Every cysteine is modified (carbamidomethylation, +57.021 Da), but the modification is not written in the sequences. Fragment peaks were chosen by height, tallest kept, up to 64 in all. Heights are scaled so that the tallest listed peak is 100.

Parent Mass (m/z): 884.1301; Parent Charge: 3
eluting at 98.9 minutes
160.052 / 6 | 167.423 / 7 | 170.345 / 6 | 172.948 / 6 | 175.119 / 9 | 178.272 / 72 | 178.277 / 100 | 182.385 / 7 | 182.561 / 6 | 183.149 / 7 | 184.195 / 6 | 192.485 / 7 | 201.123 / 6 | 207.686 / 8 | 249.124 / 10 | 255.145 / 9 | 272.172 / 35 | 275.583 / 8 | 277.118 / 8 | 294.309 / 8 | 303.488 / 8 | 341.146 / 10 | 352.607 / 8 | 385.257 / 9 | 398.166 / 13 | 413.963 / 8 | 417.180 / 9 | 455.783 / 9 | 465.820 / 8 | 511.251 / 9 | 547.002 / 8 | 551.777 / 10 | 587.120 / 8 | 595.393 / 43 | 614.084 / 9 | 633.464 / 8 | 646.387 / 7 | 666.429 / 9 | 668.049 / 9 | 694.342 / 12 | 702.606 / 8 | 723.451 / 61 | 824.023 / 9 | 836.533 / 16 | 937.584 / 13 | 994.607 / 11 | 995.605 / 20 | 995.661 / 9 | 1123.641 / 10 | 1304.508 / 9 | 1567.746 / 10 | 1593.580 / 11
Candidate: ETQGITSSGFASLTFEGTLGAPIIPR
P(correct): 90%
Monoisotopic mass: 2649.3650 Da
Mass error: +1.3 ppm
Bond coverage: 10 of 25
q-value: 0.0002
Measured neutral mass: 2649.368 Da
Labelled peaks: y7+ at 723.451, y5+ at 595.393, y2+ at 272.172, y8+ at 836.533, b4-H2O+ at 398.166, y9+ at 937.584, y10+ at 994.607, y11+ at 1123.641, b3-H2O+ at 341.146, b5-H2O+ at 511.251, y6+ at 666.429, y3+ at 385.257, y2-NH3+ at 255.145, y1+ at 175.119

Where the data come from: Enzyme used for proteolysis: trypsin. The data come from Orbitrap Fusion Lumos.